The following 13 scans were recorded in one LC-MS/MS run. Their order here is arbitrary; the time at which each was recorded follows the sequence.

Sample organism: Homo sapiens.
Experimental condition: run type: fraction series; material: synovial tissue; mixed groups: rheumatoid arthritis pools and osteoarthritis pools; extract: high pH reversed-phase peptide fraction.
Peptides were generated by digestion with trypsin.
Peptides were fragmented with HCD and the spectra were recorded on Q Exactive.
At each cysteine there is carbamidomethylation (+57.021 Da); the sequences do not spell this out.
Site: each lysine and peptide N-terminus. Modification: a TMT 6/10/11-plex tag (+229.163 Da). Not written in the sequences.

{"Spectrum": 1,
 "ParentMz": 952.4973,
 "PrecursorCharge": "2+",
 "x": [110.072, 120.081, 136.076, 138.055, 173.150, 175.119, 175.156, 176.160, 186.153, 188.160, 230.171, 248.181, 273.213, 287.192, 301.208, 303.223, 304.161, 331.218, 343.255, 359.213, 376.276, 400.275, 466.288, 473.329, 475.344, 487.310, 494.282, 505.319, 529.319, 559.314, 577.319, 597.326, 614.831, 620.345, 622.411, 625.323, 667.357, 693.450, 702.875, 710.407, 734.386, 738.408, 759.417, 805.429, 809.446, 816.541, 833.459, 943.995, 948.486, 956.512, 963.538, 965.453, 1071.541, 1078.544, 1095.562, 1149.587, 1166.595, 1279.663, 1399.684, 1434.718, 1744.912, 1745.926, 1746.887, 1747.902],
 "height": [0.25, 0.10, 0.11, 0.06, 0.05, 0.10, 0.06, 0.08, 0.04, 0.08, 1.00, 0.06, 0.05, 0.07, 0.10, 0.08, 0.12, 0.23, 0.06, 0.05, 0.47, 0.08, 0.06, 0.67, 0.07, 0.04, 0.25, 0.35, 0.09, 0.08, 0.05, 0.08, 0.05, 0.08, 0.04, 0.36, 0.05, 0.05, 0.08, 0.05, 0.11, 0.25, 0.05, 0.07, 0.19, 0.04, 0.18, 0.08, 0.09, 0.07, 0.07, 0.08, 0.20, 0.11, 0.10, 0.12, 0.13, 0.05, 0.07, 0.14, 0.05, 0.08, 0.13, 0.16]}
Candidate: TYMLAFDVNDEK
Posterior probability: 99%
Ion assignments: 376.28 -> y(1)+; 505.32 -> y(2)+; 620.35 -> y(3)+; 734.39 -> y(4)+; 833.46 -> y(5)+; 948.49 -> y(6)+; 1095.56 -> y(7)+; 1166.60 -> y(8)+; 1279.66 -> y(9)+; 331.22 -> b(1)+; 494.28 -> b(2)+; 625.32 -> b(3)+; 738.41 -> b(4)+; 809.45 -> b(5)+; 956.51 -> b(6)+; 1071.54 -> b(7)+; 1399.68 -> b(10)+; 487.31 -> y(2)-H2O+; 303.22 -> a(1)+; 466.29 -> a(2)+; 597.33 -> a(3)+; 710.41 -> a(4)+; 944.00 -> precursor-NH3++; 120.08 -> imm F; 136.08 -> imm Y; 230.17 -> cleaved tag
tR = 44.2 min

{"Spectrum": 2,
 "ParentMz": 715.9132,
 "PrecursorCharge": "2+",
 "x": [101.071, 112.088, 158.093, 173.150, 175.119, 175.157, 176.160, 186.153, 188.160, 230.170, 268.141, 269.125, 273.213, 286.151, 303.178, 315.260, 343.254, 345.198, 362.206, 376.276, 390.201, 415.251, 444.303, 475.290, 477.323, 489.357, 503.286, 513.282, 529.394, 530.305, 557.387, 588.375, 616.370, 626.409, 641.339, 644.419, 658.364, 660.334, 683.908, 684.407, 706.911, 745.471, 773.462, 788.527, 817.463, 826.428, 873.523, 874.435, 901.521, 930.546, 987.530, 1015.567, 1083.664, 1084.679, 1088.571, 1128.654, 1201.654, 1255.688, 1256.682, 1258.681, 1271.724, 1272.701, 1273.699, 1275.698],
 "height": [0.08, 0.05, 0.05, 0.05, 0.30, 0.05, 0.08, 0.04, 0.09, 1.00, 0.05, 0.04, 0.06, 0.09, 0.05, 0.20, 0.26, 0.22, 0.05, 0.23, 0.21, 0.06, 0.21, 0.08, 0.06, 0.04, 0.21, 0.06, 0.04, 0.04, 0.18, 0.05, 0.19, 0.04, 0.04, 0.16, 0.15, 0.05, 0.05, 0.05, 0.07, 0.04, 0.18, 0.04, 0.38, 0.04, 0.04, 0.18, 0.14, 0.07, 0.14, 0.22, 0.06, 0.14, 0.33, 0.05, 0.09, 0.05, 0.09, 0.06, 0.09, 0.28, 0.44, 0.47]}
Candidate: LTISEQNIQR
Posterior probability: 99%
Ion assignments: 175.12 -> y(1)+; 303.18 -> y(2)+; 530.31 -> y(4)+; 658.36 -> y(5)+; 874.44 -> y(7)+; 987.53 -> y(8)+; 1088.57 -> y(9)+; 343.25 -> b(1)+; 444.30 -> b(2)+; 557.39 -> b(3)+; 644.42 -> b(4)+; 773.46 -> b(5)+; 901.52 -> b(6)+; 1015.57 -> b(7)+; 1128.65 -> b(8)+; 158.09 -> y(1)-NH3+; 286.15 -> y(2)-NH3+; 513.28 -> y(4)-NH3+; 641.34 -> y(5)-NH3+; 626.41 -> b(4)-H2O+; 315.26 -> a(1)+; 529.39 -> a(3)+; 745.47 -> a(5)+; 873.52 -> a(6)+; 706.91 -> precursor-H2O++; 101.07 -> imm Q; 112.09 -> imm R-NH3; 230.17 -> cleaved tag
tR = 25.8 min

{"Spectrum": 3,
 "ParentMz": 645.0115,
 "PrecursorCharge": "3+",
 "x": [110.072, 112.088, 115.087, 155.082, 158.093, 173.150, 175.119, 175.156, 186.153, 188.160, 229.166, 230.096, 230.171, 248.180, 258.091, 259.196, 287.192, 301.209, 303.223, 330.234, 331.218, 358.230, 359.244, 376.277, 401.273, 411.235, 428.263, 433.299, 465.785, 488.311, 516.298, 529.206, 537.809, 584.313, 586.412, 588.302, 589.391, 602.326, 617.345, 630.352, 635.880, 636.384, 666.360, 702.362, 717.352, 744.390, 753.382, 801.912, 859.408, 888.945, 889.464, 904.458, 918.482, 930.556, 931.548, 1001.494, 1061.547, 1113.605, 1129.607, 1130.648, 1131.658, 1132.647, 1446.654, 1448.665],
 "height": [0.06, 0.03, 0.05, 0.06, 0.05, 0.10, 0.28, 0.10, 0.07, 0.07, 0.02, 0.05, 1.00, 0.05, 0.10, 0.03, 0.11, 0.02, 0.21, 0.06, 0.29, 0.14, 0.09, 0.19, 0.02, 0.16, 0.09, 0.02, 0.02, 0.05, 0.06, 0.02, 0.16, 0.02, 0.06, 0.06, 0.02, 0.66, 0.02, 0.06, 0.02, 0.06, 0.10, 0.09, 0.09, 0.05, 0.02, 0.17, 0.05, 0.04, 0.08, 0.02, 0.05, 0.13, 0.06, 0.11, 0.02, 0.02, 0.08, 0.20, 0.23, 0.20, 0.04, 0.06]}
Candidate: TPCVGDKDSSPGVR
Posterior probability: 99%
Ion assignments: 175.12 -> y(1)+; 602.33 -> y(6)+; 717.35 -> y(7)+; 537.81 -> y(8)++; 331.22 -> b(1)+; 588.30 -> b(3)+; 744.39 -> b(5)+; 666.36 -> b(8)++; 753.38 -> b(10)++; 801.91 -> b(11)++; 158.09 -> y(1)-NH3+; 411.24 -> y(4)-NH3+; 584.31 -> y(6)-H2O+; 303.22 -> a(1)+; 529.21 -> PCVGD internal; 112.09 -> imm R-NH3; 230.17 -> cleaved tag
tR = 18.0 min

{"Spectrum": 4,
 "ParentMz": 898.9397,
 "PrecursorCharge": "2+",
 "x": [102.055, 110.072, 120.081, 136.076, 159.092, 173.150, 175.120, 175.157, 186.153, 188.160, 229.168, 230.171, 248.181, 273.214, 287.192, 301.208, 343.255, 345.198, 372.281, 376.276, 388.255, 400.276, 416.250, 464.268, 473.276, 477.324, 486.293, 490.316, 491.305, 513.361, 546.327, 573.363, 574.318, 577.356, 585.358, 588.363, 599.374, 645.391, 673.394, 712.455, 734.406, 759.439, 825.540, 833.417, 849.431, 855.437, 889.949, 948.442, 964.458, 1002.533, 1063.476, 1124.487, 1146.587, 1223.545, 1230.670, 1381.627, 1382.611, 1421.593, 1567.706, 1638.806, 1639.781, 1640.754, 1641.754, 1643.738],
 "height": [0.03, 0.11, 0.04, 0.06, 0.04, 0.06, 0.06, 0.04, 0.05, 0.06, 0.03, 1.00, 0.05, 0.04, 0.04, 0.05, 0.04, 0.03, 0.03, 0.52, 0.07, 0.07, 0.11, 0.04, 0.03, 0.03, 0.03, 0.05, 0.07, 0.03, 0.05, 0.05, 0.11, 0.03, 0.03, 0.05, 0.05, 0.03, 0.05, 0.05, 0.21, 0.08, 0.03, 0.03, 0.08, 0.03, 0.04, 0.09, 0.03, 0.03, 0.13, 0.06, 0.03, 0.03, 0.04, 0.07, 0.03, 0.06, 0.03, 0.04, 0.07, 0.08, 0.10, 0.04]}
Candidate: WGTVCDDGWDK
Posterior probability: 99%
Ion assignments: 376.28 -> y(1)+; 491.31 -> y(2)+; 734.41 -> y(4)+; 849.43 -> y(5)+; 964.46 -> y(6)+; 1124.49 -> y(7)+; 1223.55 -> y(8)+; 1381.63 -> y(10)+; 416.25 -> b(1)+; 473.28 -> b(2)+; 574.32 -> b(3)+; 673.39 -> b(4)+; 833.42 -> b(5)+; 948.44 -> b(6)+; 1063.48 -> b(7)+; 1421.59 -> b(10)+; 388.26 -> a(1)+; 546.33 -> a(3)+; 645.39 -> a(4)+; 159.09 -> imm W; 230.17 -> cleaved tag
tR = 37.6 min

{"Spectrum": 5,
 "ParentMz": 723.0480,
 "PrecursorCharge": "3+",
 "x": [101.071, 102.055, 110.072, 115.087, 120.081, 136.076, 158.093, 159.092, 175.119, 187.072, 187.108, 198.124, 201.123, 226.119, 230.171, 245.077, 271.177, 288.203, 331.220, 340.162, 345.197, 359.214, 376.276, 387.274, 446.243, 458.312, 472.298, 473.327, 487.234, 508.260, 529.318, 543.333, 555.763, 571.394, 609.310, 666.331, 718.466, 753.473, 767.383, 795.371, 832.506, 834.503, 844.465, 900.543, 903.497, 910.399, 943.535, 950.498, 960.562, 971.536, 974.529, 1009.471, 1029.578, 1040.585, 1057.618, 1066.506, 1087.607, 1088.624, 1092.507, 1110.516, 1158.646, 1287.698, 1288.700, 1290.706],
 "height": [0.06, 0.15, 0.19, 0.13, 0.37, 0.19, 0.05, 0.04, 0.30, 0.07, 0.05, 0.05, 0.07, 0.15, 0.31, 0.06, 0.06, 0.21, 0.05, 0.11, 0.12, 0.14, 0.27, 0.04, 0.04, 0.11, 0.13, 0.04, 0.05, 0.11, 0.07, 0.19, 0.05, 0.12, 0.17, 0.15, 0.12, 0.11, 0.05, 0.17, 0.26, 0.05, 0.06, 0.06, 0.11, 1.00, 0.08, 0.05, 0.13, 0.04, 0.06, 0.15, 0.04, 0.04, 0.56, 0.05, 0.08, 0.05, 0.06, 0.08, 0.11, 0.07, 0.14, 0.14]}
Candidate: DYTGEDVTPQNFLAVLR
Posterior probability: 99%
Ion assignments: 175.12 -> y(1)+; 288.20 -> y(2)+; 387.27 -> y(3)+; 458.31 -> y(4)+; 571.39 -> y(5)+; 718.47 -> y(6)+; 832.51 -> y(7)+; 960.56 -> y(8)+; 1057.62 -> y(9)+; 529.32 -> y(9)++; 345.20 -> b(1)+; 508.26 -> b(2)+; 609.31 -> b(3)+; 666.33 -> b(4)+; 795.37 -> b(5)+; 910.40 -> b(6)+; 1009.47 -> b(7)+; 1110.52 -> b(8)+; 158.09 -> y(1)-NH3+; 271.18 -> y(2)-NH3+; 943.54 -> y(8)-NH3+; 1040.59 -> y(9)-NH3+; 1092.51 -> b(8)-H2O+; 767.38 -> a(5)+; 187.07 -> GE internal; 198.12 -> PQ-CO internal; 201.12 -> VT internal; 226.12 -> PQ internal; 245.08 -> ED internal; 340.16 -> PQN internal; 446.24 -> NFLA internal; 487.23 -> PQNF internal; 101.07 -> imm Q; 102.06 -> imm E; 120.08 -> imm F; 136.08 -> imm Y; 230.17 -> cleaved tag
Further peaks fit a co-eluting peptide: ELAPLFEELR/2 at m/z 723.42, with 472.30 -> b(2)+; 543.33 -> b(3)+; 753.47 -> b(5)+; 900.54 -> b(6)+; 903.50 -> y(7)+; 974.53 -> y(8)+; 1029.58 -> b(7)+
tR = 53.5 min

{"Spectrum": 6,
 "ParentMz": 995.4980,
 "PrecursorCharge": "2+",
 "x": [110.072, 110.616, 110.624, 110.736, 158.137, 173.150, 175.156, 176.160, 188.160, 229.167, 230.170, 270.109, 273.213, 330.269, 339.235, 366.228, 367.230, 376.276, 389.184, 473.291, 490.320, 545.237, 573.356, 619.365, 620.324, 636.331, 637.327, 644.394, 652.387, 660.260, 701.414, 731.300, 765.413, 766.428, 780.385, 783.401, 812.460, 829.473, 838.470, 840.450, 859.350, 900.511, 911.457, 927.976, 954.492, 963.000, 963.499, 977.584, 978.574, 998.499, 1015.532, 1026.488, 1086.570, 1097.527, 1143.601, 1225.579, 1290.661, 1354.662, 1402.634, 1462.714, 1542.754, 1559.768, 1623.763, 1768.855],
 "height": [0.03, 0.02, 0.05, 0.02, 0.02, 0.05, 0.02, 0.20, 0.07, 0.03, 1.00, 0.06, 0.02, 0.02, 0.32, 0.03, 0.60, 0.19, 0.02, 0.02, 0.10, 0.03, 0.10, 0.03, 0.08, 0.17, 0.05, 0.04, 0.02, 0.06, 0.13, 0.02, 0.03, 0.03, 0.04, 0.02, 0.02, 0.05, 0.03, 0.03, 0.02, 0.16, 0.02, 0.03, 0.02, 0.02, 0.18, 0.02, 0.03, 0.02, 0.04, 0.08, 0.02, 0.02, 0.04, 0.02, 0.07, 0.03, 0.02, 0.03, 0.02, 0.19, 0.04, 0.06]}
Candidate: HPGDFGADAQGAM[+15.9949]NK
Posterior probability: 99%
Ion assignments: 376.28 -> y(1)+; 490.32 -> y(2)+; 765.41 -> y(5)+; 1354.66 -> y(11)+; 1623.76 -> y(14)+; 367.23 -> b(1)+; 636.33 -> b(4)+; 783.40 -> b(5)+; 911.46 -> b(7)+; 1026.49 -> b(8)+; 1097.53 -> b(9)+; 1225.58 -> b(10)+; 473.29 -> y(2)-NH3+; 573.36 -> y(3)-CH4SO+; 620.32 -> y(3)-NH3+; 644.39 -> y(4)-CH4SO+; 701.41 -> y(5)-CH4SO+; 829.47 -> y(6)-CH4SO+; 900.51 -> y(7)-CH4SO+; 1015.53 -> y(8)-CH4SO+; 1086.57 -> y(9)-CH4SO+; 1143.60 -> y(10)-CH4SO+; 1290.66 -> y(11)-CH4SO+; 1462.71 -> y(13)-CH4SO+; 1559.77 -> y(14)-CH4SO+; 339.24 -> a(1)+; 963.50 -> precursor-CH4SO++; 270.11 -> PGD internal; 545.24 -> PGDFGA internal; 110.07 -> imm H; 230.17 -> cleaved tag
tR = 19.1 min

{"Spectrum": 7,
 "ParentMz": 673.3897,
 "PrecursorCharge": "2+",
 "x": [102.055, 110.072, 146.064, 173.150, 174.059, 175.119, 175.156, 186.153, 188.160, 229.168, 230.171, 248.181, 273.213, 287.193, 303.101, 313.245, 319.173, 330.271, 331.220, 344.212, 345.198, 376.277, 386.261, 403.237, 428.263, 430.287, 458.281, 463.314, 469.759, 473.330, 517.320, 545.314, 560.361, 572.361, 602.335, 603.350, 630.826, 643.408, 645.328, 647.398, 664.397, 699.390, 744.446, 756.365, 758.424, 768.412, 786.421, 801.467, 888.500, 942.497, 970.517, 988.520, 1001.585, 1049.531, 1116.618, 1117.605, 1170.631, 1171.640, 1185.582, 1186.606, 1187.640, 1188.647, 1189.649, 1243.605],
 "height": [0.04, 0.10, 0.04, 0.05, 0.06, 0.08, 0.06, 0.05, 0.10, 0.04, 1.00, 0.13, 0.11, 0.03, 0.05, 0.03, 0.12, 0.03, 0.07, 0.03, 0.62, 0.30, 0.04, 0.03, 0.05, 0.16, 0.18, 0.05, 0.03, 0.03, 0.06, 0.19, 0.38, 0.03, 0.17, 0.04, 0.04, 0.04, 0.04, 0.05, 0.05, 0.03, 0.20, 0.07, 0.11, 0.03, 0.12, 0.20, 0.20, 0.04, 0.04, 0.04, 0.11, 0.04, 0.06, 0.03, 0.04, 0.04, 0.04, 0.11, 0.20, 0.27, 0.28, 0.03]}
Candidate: DISGPSPSK
Posterior probability: 99%
Ion assignments: 376.28 -> y(1)+; 560.36 -> y(3)+; 647.40 -> y(4)+; 744.45 -> y(5)+; 801.47 -> y(6)+; 888.50 -> y(7)+; 1001.59 -> y(8)+; 345.20 -> b(1)+; 458.28 -> b(2)+; 545.31 -> b(3)+; 602.34 -> b(4)+; 699.39 -> b(5)+; 786.42 -> b(6)+; 768.41 -> b(6)-H2O+; 430.29 -> a(2)+; 517.32 -> a(3)+; 758.42 -> a(6)+; 230.17 -> cleaved tag
tR = 19.1 min

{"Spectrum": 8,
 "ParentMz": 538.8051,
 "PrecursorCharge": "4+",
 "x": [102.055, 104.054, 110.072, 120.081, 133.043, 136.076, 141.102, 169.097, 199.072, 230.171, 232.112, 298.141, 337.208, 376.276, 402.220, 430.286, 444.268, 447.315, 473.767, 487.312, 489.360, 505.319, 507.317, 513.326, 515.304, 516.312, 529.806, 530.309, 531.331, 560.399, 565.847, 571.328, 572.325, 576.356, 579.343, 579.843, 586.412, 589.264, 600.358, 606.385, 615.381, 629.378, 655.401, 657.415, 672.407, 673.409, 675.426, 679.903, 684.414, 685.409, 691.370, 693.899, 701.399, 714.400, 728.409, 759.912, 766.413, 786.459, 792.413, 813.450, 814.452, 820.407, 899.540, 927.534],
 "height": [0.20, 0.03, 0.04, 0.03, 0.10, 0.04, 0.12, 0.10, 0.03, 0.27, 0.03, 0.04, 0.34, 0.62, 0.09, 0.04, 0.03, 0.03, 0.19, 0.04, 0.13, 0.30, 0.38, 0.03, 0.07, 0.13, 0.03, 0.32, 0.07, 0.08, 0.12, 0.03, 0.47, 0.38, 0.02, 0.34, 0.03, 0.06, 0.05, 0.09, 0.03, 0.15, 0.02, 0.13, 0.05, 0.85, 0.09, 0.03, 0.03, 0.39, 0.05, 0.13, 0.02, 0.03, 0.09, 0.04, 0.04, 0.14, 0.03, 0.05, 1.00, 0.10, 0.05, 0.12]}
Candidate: EDDKLVVECVMK
Posterior probability: 99%
Ion assignments: 376.28 -> y(1)+; 507.32 -> y(2)+; 606.39 -> y(3)+; 766.41 -> y(4)+; 589.26 -> b(3)+; 473.77 -> b(4)++; 530.31 -> b(5)++; 579.84 -> b(6)++; 629.38 -> b(7)++; 693.90 -> b(8)++; 571.33 -> b(6)-NH3++; 102.06 -> imm E; 104.05 -> imm M; 133.04 -> imm C(cam); 230.17 -> cleaved tag
tR = 36.9 min

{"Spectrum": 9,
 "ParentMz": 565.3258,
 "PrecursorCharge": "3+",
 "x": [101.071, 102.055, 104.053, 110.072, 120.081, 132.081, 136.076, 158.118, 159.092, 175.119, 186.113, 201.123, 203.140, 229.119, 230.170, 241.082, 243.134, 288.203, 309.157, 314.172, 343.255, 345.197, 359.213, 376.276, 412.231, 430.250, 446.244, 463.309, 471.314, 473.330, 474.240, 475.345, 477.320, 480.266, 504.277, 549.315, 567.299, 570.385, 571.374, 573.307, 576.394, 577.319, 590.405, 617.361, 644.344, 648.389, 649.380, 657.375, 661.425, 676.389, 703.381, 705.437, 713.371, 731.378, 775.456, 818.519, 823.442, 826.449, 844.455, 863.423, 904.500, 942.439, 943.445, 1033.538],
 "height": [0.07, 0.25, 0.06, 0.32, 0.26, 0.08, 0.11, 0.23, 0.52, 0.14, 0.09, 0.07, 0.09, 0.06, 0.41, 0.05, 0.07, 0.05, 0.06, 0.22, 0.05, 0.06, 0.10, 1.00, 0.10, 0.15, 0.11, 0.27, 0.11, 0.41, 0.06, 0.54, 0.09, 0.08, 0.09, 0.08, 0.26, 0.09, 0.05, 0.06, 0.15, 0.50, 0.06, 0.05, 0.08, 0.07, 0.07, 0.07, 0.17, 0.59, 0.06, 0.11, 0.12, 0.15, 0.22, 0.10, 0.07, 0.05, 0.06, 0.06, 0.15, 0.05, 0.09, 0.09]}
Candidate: EAFVVEEWVK
Posterior probability: 99%
Ion assignments: 376.28 -> y(1)+; 475.35 -> y(2)+; 661.43 -> y(3)+; 359.21 -> b(1)+; 430.25 -> b(2)+; 577.32 -> b(3)+; 676.39 -> b(4)+; 775.46 -> b(5)+; 904.50 -> b(6)+; 1033.54 -> b(7)+; 648.39 -> a(4)+; 201.12 -> VE-CO internal; 229.12 -> VE internal; 102.06 -> imm E; 120.08 -> imm F; 159.09 -> imm W; 230.17 -> cleaved tag
Further peaks fit a co-eluting peptide: SYSPYDMLESIR/3 at m/z 563.95, with 175.12 -> y(1)+; 288.20 -> y(2)+; 480.27 -> b(2)+; 504.28 -> y(4)+; 567.30 -> b(3)+; 617.36 -> y(5)+; 942.44 -> b(6)+
tR = 49.5 min

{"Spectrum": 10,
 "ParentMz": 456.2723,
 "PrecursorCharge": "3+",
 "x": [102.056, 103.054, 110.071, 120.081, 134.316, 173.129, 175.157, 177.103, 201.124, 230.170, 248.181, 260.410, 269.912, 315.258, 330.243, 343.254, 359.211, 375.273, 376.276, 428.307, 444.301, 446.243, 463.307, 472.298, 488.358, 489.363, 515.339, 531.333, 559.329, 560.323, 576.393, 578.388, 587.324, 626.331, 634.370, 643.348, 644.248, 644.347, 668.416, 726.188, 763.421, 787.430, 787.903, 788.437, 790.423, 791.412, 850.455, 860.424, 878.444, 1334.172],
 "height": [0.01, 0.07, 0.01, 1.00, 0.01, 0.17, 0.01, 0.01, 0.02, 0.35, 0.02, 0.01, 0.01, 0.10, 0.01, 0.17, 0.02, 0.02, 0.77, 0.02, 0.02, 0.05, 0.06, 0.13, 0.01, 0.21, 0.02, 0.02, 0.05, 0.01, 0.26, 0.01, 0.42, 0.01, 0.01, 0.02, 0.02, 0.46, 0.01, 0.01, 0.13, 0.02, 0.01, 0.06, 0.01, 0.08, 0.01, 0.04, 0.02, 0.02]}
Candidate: IEDGFSLK
Posterior probability: 99%
Ion assignments: 376.28 -> y(1)+; 489.36 -> y(2)+; 576.39 -> y(3)+; 343.25 -> b(1)+; 472.30 -> b(2)+; 587.32 -> b(3)+; 644.35 -> b(4)+; 791.41 -> b(5)+; 878.44 -> b(6)+; 626.33 -> b(4)-H2O+; 315.26 -> a(1)+; 444.30 -> a(2)+; 559.33 -> a(3)+; 763.42 -> a(5)+; 850.46 -> a(6)+; 173.13 -> SL-CO internal; 201.12 -> SL internal; 102.06 -> imm E; 120.08 -> imm F; 230.17 -> cleaved tag
tR = 37.4 min

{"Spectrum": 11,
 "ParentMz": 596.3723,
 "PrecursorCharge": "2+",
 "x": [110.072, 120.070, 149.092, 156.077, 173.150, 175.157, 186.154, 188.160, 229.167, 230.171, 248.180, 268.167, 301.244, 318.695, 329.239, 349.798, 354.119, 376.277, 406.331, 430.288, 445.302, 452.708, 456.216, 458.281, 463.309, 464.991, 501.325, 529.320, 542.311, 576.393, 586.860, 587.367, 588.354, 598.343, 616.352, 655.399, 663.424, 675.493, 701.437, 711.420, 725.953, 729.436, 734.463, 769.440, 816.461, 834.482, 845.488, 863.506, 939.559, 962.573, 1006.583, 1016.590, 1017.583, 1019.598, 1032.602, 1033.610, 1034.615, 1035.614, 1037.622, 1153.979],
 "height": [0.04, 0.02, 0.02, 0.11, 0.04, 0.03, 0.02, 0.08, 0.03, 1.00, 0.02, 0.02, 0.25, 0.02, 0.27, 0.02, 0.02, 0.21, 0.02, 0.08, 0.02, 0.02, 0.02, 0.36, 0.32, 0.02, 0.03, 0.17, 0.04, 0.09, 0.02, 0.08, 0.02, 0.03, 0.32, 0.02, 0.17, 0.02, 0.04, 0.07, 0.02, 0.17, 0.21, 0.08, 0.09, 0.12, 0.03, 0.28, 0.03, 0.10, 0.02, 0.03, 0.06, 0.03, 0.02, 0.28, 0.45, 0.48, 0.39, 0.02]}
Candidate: VEASISK
Posterior probability: 99%
Ion assignments: 376.28 -> y(1)+; 463.31 -> y(2)+; 576.39 -> y(3)+; 663.42 -> y(4)+; 734.46 -> y(5)+; 863.51 -> y(6)+; 329.24 -> b(1)+; 458.28 -> b(2)+; 529.32 -> b(3)+; 616.35 -> b(4)+; 729.44 -> b(5)+; 816.46 -> b(6)+; 445.30 -> y(2)-H2O+; 845.49 -> y(6)-H2O+; 598.34 -> b(4)-H2O+; 711.42 -> b(5)-H2O+; 301.24 -> a(1)+; 430.29 -> a(2)+; 501.33 -> a(3)+; 588.35 -> a(4)+; 701.44 -> a(5)+; 587.37 -> precursor-H2O++; 230.17 -> cleaved tag
tR = 22.4 min

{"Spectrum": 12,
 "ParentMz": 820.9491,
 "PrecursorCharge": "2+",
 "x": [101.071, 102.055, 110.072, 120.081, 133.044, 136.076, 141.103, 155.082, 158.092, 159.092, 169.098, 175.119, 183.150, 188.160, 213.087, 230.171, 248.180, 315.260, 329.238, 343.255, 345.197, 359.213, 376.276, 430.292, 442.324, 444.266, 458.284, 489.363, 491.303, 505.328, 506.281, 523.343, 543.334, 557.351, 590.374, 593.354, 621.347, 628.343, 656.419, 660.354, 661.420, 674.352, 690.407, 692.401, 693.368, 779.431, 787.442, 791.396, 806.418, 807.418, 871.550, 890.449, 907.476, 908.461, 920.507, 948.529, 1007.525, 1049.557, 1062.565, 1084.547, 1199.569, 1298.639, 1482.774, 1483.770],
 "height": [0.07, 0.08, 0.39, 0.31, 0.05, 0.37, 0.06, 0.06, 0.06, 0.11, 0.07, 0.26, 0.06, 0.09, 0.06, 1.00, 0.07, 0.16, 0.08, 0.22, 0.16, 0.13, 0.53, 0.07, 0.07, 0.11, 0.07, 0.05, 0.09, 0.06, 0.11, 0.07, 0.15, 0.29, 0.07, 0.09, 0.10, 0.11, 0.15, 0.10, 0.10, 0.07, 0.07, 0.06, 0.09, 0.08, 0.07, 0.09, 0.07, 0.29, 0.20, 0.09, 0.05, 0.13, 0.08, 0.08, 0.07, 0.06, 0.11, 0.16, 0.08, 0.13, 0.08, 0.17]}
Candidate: IVDVYENLYAGR
Posterior probability: 99%
Ion assignments: 175.12 -> y(1)+; 693.37 -> y(6)+; 1084.55 -> y(9)+; 1199.57 -> y(10)+; 1298.64 -> y(11)+; 343.26 -> b(1)+; 442.32 -> b(2)+; 557.35 -> b(3)+; 656.42 -> b(4)+; 948.53 -> b(6)+; 1062.57 -> b(7)+; 158.09 -> y(1)-NH3+; 315.26 -> a(1)+; 102.06 -> imm E; 136.08 -> imm Y; 230.17 -> cleaved tag
tR = 46.2 min

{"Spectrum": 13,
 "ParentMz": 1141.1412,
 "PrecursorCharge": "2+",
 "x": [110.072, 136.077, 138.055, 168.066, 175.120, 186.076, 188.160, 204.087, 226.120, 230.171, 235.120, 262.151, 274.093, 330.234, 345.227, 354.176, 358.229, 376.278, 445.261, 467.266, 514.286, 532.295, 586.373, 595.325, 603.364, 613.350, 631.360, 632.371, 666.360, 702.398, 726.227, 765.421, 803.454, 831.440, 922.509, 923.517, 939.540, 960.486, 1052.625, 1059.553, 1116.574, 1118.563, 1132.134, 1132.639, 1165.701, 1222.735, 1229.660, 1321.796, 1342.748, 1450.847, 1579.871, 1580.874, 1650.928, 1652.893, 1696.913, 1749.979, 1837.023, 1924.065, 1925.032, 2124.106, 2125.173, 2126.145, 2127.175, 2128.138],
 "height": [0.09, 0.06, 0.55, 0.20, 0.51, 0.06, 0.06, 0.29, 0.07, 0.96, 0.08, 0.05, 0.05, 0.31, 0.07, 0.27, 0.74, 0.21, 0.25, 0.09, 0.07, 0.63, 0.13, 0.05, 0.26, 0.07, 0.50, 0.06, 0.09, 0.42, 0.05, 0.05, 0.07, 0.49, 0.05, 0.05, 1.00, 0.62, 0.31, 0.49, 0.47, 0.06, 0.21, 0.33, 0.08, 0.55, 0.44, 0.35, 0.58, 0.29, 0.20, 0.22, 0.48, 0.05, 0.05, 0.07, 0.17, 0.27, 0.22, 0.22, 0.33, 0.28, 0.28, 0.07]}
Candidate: QSSVAEEVGLLPQQIQAVR
Posterior probability: 99%
Ion assignments: 175.12 -> y(1)+; 345.23 -> y(3)+; 586.37 -> y(5)+; 939.54 -> y(8)+; 1052.63 -> y(9)+; 1165.70 -> y(10)+; 1222.74 -> y(11)+; 1321.80 -> y(12)+; 1450.85 -> y(13)+; 1579.87 -> y(14)+; 1650.93 -> y(15)+; 1749.98 -> y(16)+; 1837.02 -> y(17)+; 1924.07 -> y(18)+; 358.23 -> b(1)+; 445.26 -> b(2)+; 532.30 -> b(3)+; 631.36 -> b(4)+; 702.40 -> b(5)+; 831.44 -> b(6)+; 960.49 -> b(7)+; 1059.55 -> b(8)+; 1116.57 -> b(9)+; 1229.66 -> b(10)+; 1342.75 -> b(11)+; 922.51 -> y(8)-NH3+; 603.36 -> y(11)-NH3++; 514.29 -> b(3)-H2O+; 613.35 -> b(4)-H2O+; 330.23 -> a(1)+; 1132.13 -> precursor-H2O++; 1132.64 -> precursor-NH3++; 226.12 -> PQ internal; 354.18 -> PQQ internal; 467.27 -> LPQQ internal; 595.33 -> PQQIQ internal; 666.36 -> PQQIQA internal; 230.17 -> cleaved tag; 923.52 -> y(8)-NH3+ 13C; 1580.87 -> y(14)+ 13C
tR = 44.6 min